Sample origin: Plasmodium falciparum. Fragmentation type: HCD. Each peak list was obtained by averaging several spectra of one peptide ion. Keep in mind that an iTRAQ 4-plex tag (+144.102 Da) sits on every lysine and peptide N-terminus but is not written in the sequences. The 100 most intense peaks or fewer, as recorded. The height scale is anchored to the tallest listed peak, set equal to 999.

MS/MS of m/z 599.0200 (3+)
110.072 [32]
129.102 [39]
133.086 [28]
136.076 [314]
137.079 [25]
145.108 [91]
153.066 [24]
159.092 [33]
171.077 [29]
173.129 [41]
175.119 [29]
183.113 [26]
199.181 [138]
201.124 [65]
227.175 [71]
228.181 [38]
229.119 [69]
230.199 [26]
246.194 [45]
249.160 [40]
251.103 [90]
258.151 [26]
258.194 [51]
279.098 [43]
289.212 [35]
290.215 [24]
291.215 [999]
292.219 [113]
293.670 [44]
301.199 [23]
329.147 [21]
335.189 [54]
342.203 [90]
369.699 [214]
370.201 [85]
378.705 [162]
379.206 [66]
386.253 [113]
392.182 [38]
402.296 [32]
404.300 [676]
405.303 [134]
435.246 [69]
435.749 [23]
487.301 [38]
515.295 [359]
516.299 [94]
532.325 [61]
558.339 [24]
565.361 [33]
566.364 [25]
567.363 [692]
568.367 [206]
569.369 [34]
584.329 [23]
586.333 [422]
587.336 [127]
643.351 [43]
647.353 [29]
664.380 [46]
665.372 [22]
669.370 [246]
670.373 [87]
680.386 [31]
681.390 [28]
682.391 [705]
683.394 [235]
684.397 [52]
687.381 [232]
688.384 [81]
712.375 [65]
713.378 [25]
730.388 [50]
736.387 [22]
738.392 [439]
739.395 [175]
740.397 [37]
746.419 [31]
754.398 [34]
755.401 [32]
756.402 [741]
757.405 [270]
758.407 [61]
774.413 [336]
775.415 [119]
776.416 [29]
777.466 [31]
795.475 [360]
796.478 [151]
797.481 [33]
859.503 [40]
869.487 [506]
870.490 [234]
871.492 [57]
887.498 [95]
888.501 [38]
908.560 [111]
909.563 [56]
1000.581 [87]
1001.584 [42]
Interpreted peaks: 291.215 y1 +K | 404.300 y2 +L | 567.363 y3 +Y | 682.391 y4 +D | 795.475 y5 +L | 908.560 y6 +L | 258.194 b1 +L | 386.253 b2 +Q | 515.295 b3 +E | 586.333 b4 +A | 687.381 b5 +T | 774.413 b6 +S | 887.498 b7 +I | 1000.581 b8 +L | 664.380 y4-H2O | 777.466 y5-H2O | 669.370 b5-H2O | 756.402 b6-H2O | 869.487 b7-H2O | 230.199 a1 | 487.301 a3 | 558.339 a4 | 746.419 a6 | 859.503 a7 | 173.129 SI-CO internal | 183.113 SI-H2O internal | 199.181 IL-CO internal | 201.124 SI internal | 227.175 IL internal | 229.119 LD internal | 251.103 DY-CO internal | 279.098 DY internal | 329.147 QEA internal | 342.203 LLD internal | 392.182 LDY internal | 136.076 imm. Y | 145.108 whole tag | 137.079 imm. Y iso1 | 292.219 y1 iso1 | 405.303 y2 iso1 | 516.299 b3 iso1 | 568.367 y3 iso1 | 569.369 y3 iso2 | 587.336 b4 iso1 | 670.373 b5-H2O iso1 | 683.394 y4 iso1 | 684.397 y4 iso2 | 688.384 b5 iso1 | 757.405 b6-H2O iso1 | 758.407 b6-H2O iso2 | 775.415 b6 iso1 | 776.416 b6 iso2 | 796.478 y5 iso1 | 797.481 y5 iso2 | 870.490 b7-H2O iso1 | 871.492 b7-H2O iso2 | 888.501 b7 iso1 | 909.563 y6 iso1 | 1001.584 b8 iso1
Ranking:
1) LQEATSILLDYLK, 0.99
Mods: only the fixed ones; Formula: C77[13C]6H139N17[15N]2O24; Explained intensity: 81%; Order taken from the database: none